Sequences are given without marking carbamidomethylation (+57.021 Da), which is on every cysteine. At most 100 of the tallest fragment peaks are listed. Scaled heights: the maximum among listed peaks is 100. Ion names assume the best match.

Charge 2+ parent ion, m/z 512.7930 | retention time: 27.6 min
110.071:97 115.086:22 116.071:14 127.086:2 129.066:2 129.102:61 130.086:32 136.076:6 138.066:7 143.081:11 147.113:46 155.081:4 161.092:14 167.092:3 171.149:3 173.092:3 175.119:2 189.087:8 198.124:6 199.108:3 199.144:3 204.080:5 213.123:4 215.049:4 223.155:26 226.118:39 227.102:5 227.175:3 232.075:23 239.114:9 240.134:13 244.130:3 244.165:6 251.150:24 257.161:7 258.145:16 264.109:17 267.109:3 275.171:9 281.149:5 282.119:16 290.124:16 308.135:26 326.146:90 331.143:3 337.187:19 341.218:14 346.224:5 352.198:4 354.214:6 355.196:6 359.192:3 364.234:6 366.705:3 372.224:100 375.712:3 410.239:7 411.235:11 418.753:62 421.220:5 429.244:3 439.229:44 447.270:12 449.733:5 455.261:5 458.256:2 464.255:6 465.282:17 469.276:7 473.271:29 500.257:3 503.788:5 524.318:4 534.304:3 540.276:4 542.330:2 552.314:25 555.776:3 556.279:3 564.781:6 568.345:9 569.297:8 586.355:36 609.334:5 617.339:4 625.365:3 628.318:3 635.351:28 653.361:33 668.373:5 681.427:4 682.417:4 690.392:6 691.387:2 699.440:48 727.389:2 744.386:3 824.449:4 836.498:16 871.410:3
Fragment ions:
mz,ion
147.113,y1+ +K
275.171,y2+ +Q
372.224,y3+ +P
473.271,y4+ +T
586.355,y5+ +L
699.440,y6+ +I
836.498,y7+ +H
418.753,y7++
469.276,y8++ +T
189.087,b2+ +ST
326.146,b3+ +H
439.229,b4+ +I
552.314,b5+ +L
653.361,b6+ +T
375.712,b7++ +P
129.102,y1-H2O+
130.086,y1-NH3+
257.161,y2-H2O+
258.145,y2-NH3+
354.214,y3-H2O+
355.196,y3-NH3+
455.261,y4-H2O+
568.345,y5-H2O+
681.427,y6-H2O+
682.417,y6-NH3+
341.218,y6-H2O++
410.239,y7-NH3++
308.135,b3-H2O+
421.220,b4-H2O+
534.304,b5-H2O+
635.351,b6-H2O+
366.705,b7-H2O++
161.092,a2+
411.235,a4+
524.318,a5+
625.365,a6+
503.788,precursor-H2O++
198.124,internal PQ-CO
199.108,internal TP
223.155,internal HI-CO
226.118,internal PQ
227.175,internal IL
239.114,internal TH
251.150,internal HI
352.198,internal THI
364.234,internal HIL
465.282,internal THIL
110.071,imm H
Leading candidate: STHILTPQK 99%
Mods: none
Chemical formula: C45H77N13O14
Mass error: +0.1 ppm
Share of listed intensity explained: 76%
Bond coverage: 8 of 8
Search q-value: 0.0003
Source protein: Syntaxin-binding protein 1 (STXBP1, P61763)
Position in protein: 569-577
Observed mass: 1023.571 Da
Residues whose order the peaks leave open: none

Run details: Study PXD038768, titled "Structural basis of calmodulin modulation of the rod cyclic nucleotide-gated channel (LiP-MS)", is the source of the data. The sample derives from Bos taurus. The sample: material: rod outer segment membranes. Digest: trypsin. MS instrument: Orbitrap Exploris 480 | fragmentation: HCD.